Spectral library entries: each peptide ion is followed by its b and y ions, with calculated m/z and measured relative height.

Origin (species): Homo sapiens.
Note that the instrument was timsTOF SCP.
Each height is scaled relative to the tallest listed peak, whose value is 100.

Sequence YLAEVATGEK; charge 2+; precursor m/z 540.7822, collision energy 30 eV
277.1547=70% [b2] | 333.1768=56% [y3] | 348.1918=43% [b3] | 434.2245=25% [y4]
477.2344=29% [b4] | 505.2617=39% [y5] | 604.3301=100% [y6] | 733.3727=32% [y7]
804.4098=81% [y8] | 805.4091=93% [b8] | 917.4938=80% [y9]

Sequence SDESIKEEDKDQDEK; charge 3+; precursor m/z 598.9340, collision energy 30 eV
203.0663=18% [b2] | 276.1554=70% [y2] | 332.1088=43% [b3] | 381.6851=18% [y6^2+]
391.1823=15% [y3] | 419.1409=51% [b4] | 439.1985=17% [y7^2+] | 503.7198=17% [y8^2+]
517.2197=11% [b9^2+] | 519.2409=58% [y4] | 532.2249=15% [b5] | 568.2411=15% [y9^2+]
581.2672=10% [b10^2+] | 632.2886=51% [y10^2+] | 634.2679=64% [y5] | 638.7806=34% [b11^2+]
660.3199=14% [b6] | 688.8306=17% [y11^2+] | 702.8099=11% [b12^2+] | 732.3466=17% [y12^2+]
760.3234=100% [b13^2+] | 762.3629=21% [y6] | 789.3625=11% [b7] | 796.8679=59% [y13^2+]
824.8447=25% [b14^2+] | 854.3814=33% [y14^2+] | 877.3898=18% [y7] | 918.4051=15% [b8]
1006.4324=8% [y8] | 1033.4320=16% [b9] | 1135.4750=11% [y9]

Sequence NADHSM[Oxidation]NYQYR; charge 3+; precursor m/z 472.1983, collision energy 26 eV
338.1823=54% [y2] | 466.2408=95% [y3] | 489.2109=100% [y7^2+] | 620.7380=66% [b10^2+]
629.3042=54% [y4] | 650.7724=78% [y10^2+] | 672.2406=47% [b6] | 743.3471=29% [y5]
786.2835=38% [b7] | 977.4146=17% [y7]

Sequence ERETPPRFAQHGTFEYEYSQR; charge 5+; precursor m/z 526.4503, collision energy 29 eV
286.1510=27% [b2] | 303.1775=29% [y2] | 390.2096=89% [y3] | 415.1936=44% [b3]
553.2729=100% [y4] | 606.8096=71% [b10^2+] | 675.3391=44% [b11^2+] | 682.3155=31% [y5]
703.8499=47% [b12^2+] | 710.3468=32% [b6] | 754.3737=45% [b13^2+] | 827.9079=36% [b14^2+]
845.3788=22% [y6] | 866.4479=14% [b7] | 892.4291=30% [b15^2+] | 959.9452=32% [y15^2+]

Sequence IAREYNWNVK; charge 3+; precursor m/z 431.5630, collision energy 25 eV
246.1812=57% [y2] | 341.2296=100% [b3] | 360.2242=53% [y3] | 470.2722=73% [b4]
524.2540=86% [b8^2+] | 546.3035=66% [y4] | 554.7803=54% [y8^2+] | 590.2989=67% [y9^2+]
633.3355=73% [b5] | 660.3464=73% [y5] | 747.3784=78% [b6] | 952.4523=61% [y7]

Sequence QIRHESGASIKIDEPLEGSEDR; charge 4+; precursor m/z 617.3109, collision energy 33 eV
290.1459=13% [y2] | 332.6799=34% [b5^2+] | 376.1959=22% [b6^2+] | 398.2510=17% [b3]
404.7067=16% [b7^2+] | 419.1885=16% [y3] | 440.2252=32% [b8^2+] | 451.7143=21% [y8^2+]
483.7412=27% [b9^2+] | 506.2205=25% [y4] | 535.3099=31% [b4] | 540.2833=23% [b10^2+]
563.2420=100% [y5] | 604.3307=37% [b11^2+] | 630.2911=5% [y11^2+] | 660.8727=20% [b12^2+]
664.3525=20% [b5] | 692.2845=48% [y6] | 694.3386=19% [y12^2+] | 750.8807=21% [y13^2+]
782.9075=16% [b14^2+] | 805.3687=21% [y7] | 808.4060=27% [b7] | 829.9152=2% [y15^2+]
831.4339=28% [b15^2+] | 879.4431=26% [b8] | 887.9760=18% [b16^2+] | 902.4214=22% [y8]
1031.4640=13% [y9] | 1079.5592=2% [b10] | 1146.4910=41% [y10] | 1259.5750=7% [y11]

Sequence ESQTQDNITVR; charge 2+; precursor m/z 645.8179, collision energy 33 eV
375.2350=100% [y3] | 488.3191=62% [y4] | 602.3621=97% [y5] | 717.3890=54% [y6]
845.4476=42% [y7] | 946.4952=99% [y8] | 1074.5538=82% [y9]

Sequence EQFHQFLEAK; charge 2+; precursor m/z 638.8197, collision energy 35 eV
218.1499=29% [y2] | 258.1085=63% [b2] | 347.1925=46% [y3] | 405.1768=67% [b3]
460.2766=43% [y4] | 542.2358=59% [b4] | 607.3450=59% [y5] | 670.2944=100% [b5]
735.4036=67% [y6] | 817.3628=93% [b6] | 872.4625=59% [y7] | 930.4468=74% [b7]
1019.5309=35% [y8] | 1059.4894=40% [b8] | 1130.5265=43% [b9]

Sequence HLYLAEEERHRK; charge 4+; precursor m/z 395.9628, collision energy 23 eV
251.1503=41% [b2] | 298.6906=78% [y4^2+] | 299.6710=42% [b5^2+] | 363.2119=46% [y5^2+]
414.2136=94% [b3] | 427.7332=57% [y6^2+] | 428.7136=3% [b7^2+] | 440.2728=30% [y3]
492.2545=83% [y7^2+] | 527.2977=50% [b4] | 527.7731=100% [y8^2+] | 584.3151=29% [y9^2+]
598.3348=31% [b5]

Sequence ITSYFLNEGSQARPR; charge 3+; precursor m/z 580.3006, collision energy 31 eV
215.1390=40% [b2] | 272.1717=28% [y2] | 386.2146=66% [y7^2+] | 450.7359=18% [y8^2+]
499.3099=19% [y4] | 507.7574=37% [y9^2+] | 564.2994=90% [y10^2+] | 612.3028=25% [b5]
637.8336=60% [y11^2+] | 719.3653=62% [y12^2+] | 762.8813=100% [y13^2+] | 771.4220=31% [y7]
813.4052=92% [y14^2+] | 900.4646=29% [y8] | 1014.5075=42% [y9]